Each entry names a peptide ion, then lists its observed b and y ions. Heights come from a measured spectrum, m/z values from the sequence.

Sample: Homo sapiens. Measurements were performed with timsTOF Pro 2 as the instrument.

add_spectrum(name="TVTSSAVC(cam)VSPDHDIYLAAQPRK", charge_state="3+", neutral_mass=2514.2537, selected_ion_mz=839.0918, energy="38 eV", mz_values=np.array([201.123, 302.171, 389.203, 400.267, 476.235, 528.325, 530.319, 547.272, 587.833, 599.362, 646.341, 656.362, 670.399, 762.402, 783.484, 805.918, 905.440, 923.438, 935.467, 946.547, 985.002, 994.475, 1020.520, 1059.631, 1064.036, 1107.552, 1158.076, 1311.717]), intensity_values=np.array([17, 11, 25, 26, 20, 12, 36, 18, 28, 6, 38, 29, 18, 34, 30, 28, 16, 19, 100, 13, 40, 29, 51, 27, 21, 20, 39, 7]), ann=["b2", "b3", "b4", "y3", "b5", "y4", "y9²⁺", "b6", "y10²⁺", "y5", "b7", "y11²⁺", "y6", "y13²⁺", "y7", "y14²⁺", "b9", "b17²⁺", "y16²⁺", "y8", "y17²⁺", "b19²⁺", "y18²⁺", "y9", "y19²⁺", "y20²⁺", "y21²⁺", "y11"])

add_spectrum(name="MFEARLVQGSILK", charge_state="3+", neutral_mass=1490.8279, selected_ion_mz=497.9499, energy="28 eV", mz_values=np.array([260.197, 279.116, 373.281, 408.159, 460.313, 507.327, 517.334, 542.846, 607.367, 635.297, 645.393, 680.901, 744.461, 748.381, 847.449, 857.545, 1032.530]), intensity_values=np.array([18, 16, 14, 10, 11, 11, 11, 58, 63, 14, 19, 100, 7, 5, 2, 13, 6]), ann=["y2", "b2", "y3", "b3", "y4", "y9²⁺", "y5", "y10²⁺", "y11²⁺", "b5", "y6", "y12²⁺", "y7", "b6", "b7", "y8", "b9"])

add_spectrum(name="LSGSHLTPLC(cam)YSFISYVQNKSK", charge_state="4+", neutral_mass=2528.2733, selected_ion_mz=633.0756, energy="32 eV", mz_values=np.array([362.240, 397.214, 476.283, 477.256, 482.236, 533.798, 607.332, 615.303, 696.367, 703.410, 812.395, 866.473, 868.937, 906.504, 917.464, 953.505, 967.988, 1024.530, 1066.535, 1066.589, 1229.598, 1300.690, 1463.699]), intensity_values=np.array([36, 54, 68, 64, 90, 81, 15, 28, 100, 59, 66, 65, 66, 55, 81, 59, 35, 59, 32, 31, 41, 36, 15]), ann=["y3", "b8²⁺", "y4", "y8²⁺", "b5", "y9²⁺", "y10²⁺", "b11²⁺", "b7", "y6", "y13²⁺", "y7", "y14²⁺", "b9", "y15²⁺", "y8", "y16²⁺", "y17²⁺", "b10", "y9", "b11", "y11", "b13"])

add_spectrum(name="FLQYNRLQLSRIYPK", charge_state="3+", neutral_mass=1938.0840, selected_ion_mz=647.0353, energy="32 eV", mz_values=np.array([389.218, 407.229, 411.716, 552.282, 559.340, 637.391, 694.412, 766.938, 775.944, 822.426, 839.973, 848.470, 896.515, 896.996, 935.510, 1004.589, 1063.568]), intensity_values=np.array([24, 32, 58, 34, 43, 9, 42, 39, 54, 15, 100, 35, 49, 77, 30, 19, 10]), ann=["b3", "y3", "b6²⁺", "b4", "y9²⁺", "y10²⁺", "y11²⁺", "b12²⁺", "y12²⁺", "b6", "y13²⁺", "b13²⁺", "y14²⁺", "b14²⁺", "b7", "y8", "b8"])

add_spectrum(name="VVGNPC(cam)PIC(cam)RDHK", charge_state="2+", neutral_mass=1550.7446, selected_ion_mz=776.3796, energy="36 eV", mz_values=np.array([284.172, 724.345, 837.429, 925.467, 1085.498, 1182.551, 1268.587, 1353.615]), intensity_values=np.array([60, 100, 29, 36, 56, 49, 46, 31]), ann=["y2", "b7", "b8", "y7", "y8", "y9", "b11", "y11"])

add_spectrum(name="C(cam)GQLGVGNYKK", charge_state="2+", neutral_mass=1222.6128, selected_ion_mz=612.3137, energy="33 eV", mz_values=np.array([275.208, 346.118, 459.202, 552.314, 609.336, 765.425, 878.509, 1006.568, 1063.589, 1077.515]), intensity_values=np.array([90, 84, 100, 57, 62, 71, 85, 28, 53, 28]), ann=["y2", "b3", "b4", "y4", "y5", "y7", "y8", "y9", "y10", "b10"])

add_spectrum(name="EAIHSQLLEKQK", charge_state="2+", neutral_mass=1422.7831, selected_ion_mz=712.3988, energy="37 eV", mz_values=np.array([275.171, 403.266, 451.230, 532.309, 538.262, 645.393, 666.321, 758.477, 779.405, 886.536, 892.489, 973.568, 1021.531, 1110.627, 1149.626, 1277.685]), intensity_values=np.array([3, 20, 100, 19, 34, 18, 30, 18, 6, 27, 40, 64, 26, 16, 14, 23]), ann=["y2", "y3", "b4", "y4", "b5", "y5", "b6", "y6", "b7", "y7", "b8", "y8", "b9", "y9", "b10", "b11"])